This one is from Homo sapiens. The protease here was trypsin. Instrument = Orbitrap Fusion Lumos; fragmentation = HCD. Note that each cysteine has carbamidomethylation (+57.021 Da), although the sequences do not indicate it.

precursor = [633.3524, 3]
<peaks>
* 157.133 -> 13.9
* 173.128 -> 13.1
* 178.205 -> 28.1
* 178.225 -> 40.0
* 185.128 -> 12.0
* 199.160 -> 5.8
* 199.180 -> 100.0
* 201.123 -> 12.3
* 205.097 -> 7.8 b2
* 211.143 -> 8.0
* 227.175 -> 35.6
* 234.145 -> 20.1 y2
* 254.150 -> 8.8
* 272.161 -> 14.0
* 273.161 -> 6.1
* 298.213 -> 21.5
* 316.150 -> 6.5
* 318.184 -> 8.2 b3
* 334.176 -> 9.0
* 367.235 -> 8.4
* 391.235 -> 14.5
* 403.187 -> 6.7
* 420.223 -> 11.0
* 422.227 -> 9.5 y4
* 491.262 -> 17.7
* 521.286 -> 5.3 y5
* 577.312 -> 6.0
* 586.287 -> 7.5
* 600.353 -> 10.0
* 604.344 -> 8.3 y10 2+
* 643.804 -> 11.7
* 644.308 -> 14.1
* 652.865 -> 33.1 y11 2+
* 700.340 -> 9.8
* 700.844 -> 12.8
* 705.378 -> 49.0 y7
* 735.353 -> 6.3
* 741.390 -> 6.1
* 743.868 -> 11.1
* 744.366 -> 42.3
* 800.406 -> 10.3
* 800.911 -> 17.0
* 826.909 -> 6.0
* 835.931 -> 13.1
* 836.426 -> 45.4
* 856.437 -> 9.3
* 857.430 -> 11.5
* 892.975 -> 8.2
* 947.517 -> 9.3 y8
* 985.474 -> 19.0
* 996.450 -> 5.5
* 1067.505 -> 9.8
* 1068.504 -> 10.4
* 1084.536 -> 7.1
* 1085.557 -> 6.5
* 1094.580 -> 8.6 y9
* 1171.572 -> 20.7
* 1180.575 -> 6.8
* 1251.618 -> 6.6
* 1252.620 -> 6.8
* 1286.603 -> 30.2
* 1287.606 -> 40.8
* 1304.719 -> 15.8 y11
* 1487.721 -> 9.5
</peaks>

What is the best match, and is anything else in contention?
FGLYLPLFK[GG]PSVSTSK (prob. 99%)
Likely co-fragmented peptide: LIALSIDSVEDHLAWSK [z=3] - b2 227.175, b3 298.213, y3 420.223, y4 491.262, y7 856.437, y8 985.474, y9 1084.536, y10 1171.572, y11 1286.603